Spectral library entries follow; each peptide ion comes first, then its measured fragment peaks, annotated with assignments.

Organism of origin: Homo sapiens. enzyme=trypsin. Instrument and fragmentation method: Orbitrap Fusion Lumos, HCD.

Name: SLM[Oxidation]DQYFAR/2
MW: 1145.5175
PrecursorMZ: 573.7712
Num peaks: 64
110.072 41
116.071 10
120.082 44 immonium F
129.103 89
130.066 10
130.087 17
136.076 100 immonium Y
146.061 9
147.113 34
157.134 11
158.093 9 y_1-NH3
159.092 20
170.061 10
173.129 63 a_2
175.120 59 y_1
183.114 11 b_2-H2O
185.166 22
187.109 21
197.129 13
201.124 33 b_2
211.835 9
213.160 8
215.103 9
215.140 22
216.099 10
229.120 11
233.093 20
240.136 11
243.135 14
244.167 9
249.161 11
250.119 55
302.893 12
371.241 10
393.229 8 y_3
434.256 13
474.228 12
556.292 15 y_4
563.300 19
583.289 13
588.350 11
615.294 17
632.824 12
661.324 10
664.818 8
681.331 8
684.348 15 y_5
690.337 21
692.343 17
697.314 8
706.856 10
722.340 16
776.355 11
799.379 26 y_6
810.406 13
819.418 19
839.411 24
869.482 8
882.411 18 y_7-CH4SO
946.407 18 y_7
947.440 12
954.438 37
962.428 9
1082.527 13
Est. probability: 99%

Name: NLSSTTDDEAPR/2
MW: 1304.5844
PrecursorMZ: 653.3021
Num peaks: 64
110.072 4
112.051 14
120.081 8
129.103 26
130.087 4
136.063 7
136.076 6
141.103 3
147.113 8
155.118 10
166.087 5
175.120 11 y_1
180.103 7
183.113 18
185.166 4
200.140 100 a_2
210.882 3
211.108 9 b_2-NH3
212.105 3
228.135 45 b_2
230.115 3
230.151 8
248.161 8
255.144 5 y_2-NH3
258.110 3
272.172 8 y_2
277.121 4
280.129 4
297.157 6 b_3-H2O
298.143 4 b_3-NH3
315.167 8 b_3
343.209 9 y_3
358.211 5
359.194 14
376.221 6
377.226 7
405.178 4
406.181 9
472.253 18 y_4
478.215 3
488.237 6
506.272 4
507.225 7
587.280 28 y_5
589.285 15
620.876 5
635.331 12
636.319 8
644.309 4
644.799 3
702.307 14 y_6
787.475 3
803.355 23 y_7
904.403 17 y_8
916.515 5
955.415 4
973.431 3 y_9-H2O
991.435 39 y_9
1042.449 8
1043.439 4
1044.622 6
1060.458 8 y_10-H2O
1078.468 97 y_10
1201.534 4
Est. probability: 99%

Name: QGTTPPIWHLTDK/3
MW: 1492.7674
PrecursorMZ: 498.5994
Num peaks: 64
110.072 35 immonium H
120.081 45
129.103 43 y_1-H2O
130.087 21 y_1-NH3
136.076 48
140.071 13
147.113 30 y_1
157.133 10
159.077 7
159.092 16 immonium W
166.061 6
168.065 8
171.113 7
175.120 37
183.113 6
183.150 11
185.092 17
185.166 6
200.140 10
201.124 11
203.103 74
211.775 8
212.103 7
217.082 6
220.120 11
226.156 6
231.098 29
234.118 7
237.137 9
244.166 37
251.151 8
262.141 7 y_2
283.144 19
288.204 8
290.146 7
325.149 12
326.144 7
346.124 6
353.144 11
363.189 9 y_3
370.173 11 b_4-H2O
435.275 14
436.277 16
464.230 33
476.274 11 y_4
505.280 18 y_8^2
548.360 8
549.366 14
553.806 33 y_9^2
613.333 12 y_5
621.286 10
649.409 12
650.411 27
664.323 6
677.355 8
685.283 9
747.415 6
764.432 27
765.435 100
799.412 18 y_6
863.436 7
876.459 6
894.480 13 y_7-H2O
1009.553 15 y_8
Est. probability: 99%